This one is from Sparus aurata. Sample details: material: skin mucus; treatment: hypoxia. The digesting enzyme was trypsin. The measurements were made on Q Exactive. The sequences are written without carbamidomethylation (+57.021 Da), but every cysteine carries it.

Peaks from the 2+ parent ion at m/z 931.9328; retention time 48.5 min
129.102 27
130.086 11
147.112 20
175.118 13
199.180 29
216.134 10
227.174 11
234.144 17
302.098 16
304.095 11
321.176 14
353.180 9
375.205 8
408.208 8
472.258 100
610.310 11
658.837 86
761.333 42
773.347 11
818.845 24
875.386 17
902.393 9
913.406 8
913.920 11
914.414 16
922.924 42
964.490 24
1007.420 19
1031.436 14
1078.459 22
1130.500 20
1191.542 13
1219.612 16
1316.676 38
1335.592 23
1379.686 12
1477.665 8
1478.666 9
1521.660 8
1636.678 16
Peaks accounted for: nothing assigned
Suggested sequence: unassigned